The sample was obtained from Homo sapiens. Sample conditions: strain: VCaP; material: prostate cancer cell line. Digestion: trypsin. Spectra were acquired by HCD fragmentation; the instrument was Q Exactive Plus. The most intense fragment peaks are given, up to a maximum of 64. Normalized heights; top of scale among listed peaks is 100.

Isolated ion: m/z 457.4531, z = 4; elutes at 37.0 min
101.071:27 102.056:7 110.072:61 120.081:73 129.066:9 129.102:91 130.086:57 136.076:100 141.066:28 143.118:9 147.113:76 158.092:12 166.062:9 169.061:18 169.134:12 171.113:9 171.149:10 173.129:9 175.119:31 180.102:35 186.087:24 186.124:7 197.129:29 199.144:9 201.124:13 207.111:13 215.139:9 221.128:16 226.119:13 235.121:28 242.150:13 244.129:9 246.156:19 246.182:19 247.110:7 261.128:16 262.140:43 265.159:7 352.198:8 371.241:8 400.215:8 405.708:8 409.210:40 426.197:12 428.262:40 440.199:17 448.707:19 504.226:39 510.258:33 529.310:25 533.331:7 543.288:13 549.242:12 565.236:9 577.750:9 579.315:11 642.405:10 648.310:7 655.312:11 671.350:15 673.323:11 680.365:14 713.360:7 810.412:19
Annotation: 147.113 = y1 | 262.140 = y2 | 409.210 = y3 | 510.258 = y4 | 673.323 = y5 | 186.087 = b2 | 440.199 = b8++ | 504.226 = b9++ | 577.750 = b10++ | 129.102 = y1-H2O | 130.086 = y1-NH3 | 244.129 = y2-H2O | 655.312 = y5-H2O | 169.061 = b2-NH3 | 158.092 = a2 | 101.071 = imm(Q) | 110.072 = imm(H) | 120.081 = imm(F) | 136.076 = imm(Y)
Sequence: ANANHHSFQM[+15.9949]YTFDK (near certain)
Chemical formula: C80H111N23O25S
Precursor error: -0.5 ppm
Explained intensity: 54%
Organism: Homo sapiens